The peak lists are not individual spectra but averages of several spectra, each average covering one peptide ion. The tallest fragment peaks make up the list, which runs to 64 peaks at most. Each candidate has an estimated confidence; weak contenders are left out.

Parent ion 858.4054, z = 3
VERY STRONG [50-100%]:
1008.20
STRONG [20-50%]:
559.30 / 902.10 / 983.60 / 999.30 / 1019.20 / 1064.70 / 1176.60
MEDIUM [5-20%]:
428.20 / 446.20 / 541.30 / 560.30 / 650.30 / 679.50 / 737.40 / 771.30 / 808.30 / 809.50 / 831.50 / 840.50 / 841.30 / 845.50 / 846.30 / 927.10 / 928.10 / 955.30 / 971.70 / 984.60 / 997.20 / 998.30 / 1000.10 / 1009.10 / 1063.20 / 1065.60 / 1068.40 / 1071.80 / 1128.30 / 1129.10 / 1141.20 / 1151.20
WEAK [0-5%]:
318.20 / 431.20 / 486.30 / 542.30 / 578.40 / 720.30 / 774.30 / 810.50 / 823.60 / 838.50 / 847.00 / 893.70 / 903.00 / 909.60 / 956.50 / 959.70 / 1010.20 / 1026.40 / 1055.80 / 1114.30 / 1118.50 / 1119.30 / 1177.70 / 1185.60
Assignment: MSQVLPDPGTWNEYFETFINGK
Chance of being right: 0.99
Modified residues: none | Bond coverage: 12 of 21 | From protein: Sulfotransferase 1C2 (Sult1c2, Q9WUW8) | Protein positions: 146-167 | Order not fixed by the main ion series: M1-V4, P6-D7, P8-T10, W11-E13, G21-K22
Labelled peaks: {"y3": 318.20, "b4-H2O": 428.20, "y4": 431.20, "b4": 446.20, "b5-H2O": 541.30, "b5": 559.30, "y5": 578.40, "y6": 679.50, "b7": 771.30, "y12++": 774.30, "y7": 808.30, "y15++": 902.10, "y8": 955.30, "b17++ or a10": 998.30, "y17-H2O++ or y17-NH3++": 999.30, "y17++": 1008.20, "b10": 1026.40, "b18-H2O++": 1063.20, "y18++": 1064.70, "y9": 1118.50, "b19++": 1128.30, "b20-H2O++": 1176.60, "b20++": 1185.60}

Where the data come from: Organism of origin: Rattus norvegicus. Ion dissociation was performed by CID. Fragment tolerance: 0.5 m/z.